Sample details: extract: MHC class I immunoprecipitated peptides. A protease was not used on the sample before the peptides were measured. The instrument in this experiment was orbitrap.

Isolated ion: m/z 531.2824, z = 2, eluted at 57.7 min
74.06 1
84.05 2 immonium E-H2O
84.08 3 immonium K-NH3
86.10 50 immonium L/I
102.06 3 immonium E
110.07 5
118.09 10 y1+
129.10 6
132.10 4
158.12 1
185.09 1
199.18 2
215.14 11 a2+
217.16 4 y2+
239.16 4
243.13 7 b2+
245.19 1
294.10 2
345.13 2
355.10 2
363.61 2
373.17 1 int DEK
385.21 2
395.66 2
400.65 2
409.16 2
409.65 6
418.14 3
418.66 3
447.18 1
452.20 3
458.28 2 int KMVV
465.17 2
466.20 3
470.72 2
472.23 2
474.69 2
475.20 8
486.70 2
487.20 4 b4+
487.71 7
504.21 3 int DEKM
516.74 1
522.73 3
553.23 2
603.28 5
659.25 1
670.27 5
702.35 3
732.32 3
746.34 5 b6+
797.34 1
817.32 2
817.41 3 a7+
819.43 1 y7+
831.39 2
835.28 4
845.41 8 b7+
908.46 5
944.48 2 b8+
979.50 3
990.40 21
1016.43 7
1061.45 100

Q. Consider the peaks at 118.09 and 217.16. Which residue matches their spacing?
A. gap=99.07; residue=valine (V); residue mass=99.07

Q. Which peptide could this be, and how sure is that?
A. {"IEDEKMVVV": "confident, 99%"}

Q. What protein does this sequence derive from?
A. Zinc finger and BTB domain-containing protein 48 (ZBTB48, P10074), residues 618 to 626.

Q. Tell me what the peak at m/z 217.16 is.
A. The identity of the m/z 217.16 peak is y2+: the last 2 residues (VV), charge 1+.